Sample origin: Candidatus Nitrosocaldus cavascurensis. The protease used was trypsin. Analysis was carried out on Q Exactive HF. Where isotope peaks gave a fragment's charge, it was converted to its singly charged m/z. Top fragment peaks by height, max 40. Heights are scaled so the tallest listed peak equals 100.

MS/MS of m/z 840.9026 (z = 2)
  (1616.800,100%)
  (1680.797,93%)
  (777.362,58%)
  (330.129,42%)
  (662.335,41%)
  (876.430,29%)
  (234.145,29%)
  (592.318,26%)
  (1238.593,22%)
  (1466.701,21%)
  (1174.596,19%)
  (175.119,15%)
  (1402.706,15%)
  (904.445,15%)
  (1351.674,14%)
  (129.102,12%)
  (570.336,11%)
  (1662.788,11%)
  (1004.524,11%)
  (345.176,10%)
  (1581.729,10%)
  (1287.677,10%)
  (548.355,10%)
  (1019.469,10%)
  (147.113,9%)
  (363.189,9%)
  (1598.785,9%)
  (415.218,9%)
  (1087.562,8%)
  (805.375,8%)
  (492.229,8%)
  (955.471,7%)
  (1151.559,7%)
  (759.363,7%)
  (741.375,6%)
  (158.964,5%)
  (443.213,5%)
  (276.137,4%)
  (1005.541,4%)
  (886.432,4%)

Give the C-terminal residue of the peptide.
Residue: lysine (K).

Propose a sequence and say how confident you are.
1) VDDLSM[Oxidation]KVN[Deamidated]GLEESK, 0.99

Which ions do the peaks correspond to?
129.102: y1-H2O | 147.113: y1 | 234.145: y2 | 276.137: M[Oxidation]K internal | 330.129: b3 | 345.176: y3-H2O | 363.189: y3 | 415.218: a4 | 443.213: b4 | 492.229: y4 | 662.335: y6 | 741.375: b7-CH4SO | 777.362: y7 | 805.375: b7 | 876.430: y8 | 886.432: b8-H2O | 904.445: b8 | 955.471: b9-CH4SO | 1004.524: y9 | 1019.469: b9 | 1087.562: y10-CH4SO | 1151.559: y10 | 1174.596: y11-CH4SO | 1238.593: y11 | 1287.677: y12-CH4SO | 1351.674: y12 | 1402.706: y13-CH4SO | 1466.701: y13 | 1581.729: y14 | 1680.797: precursor

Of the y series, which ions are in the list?
y1, y2, y3, y4, y6, y7, y8, y9, y10, y11, y12, y13 and y14.

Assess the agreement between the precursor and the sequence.
m/z (calc) = 840.9035; error = -1.0 ppm.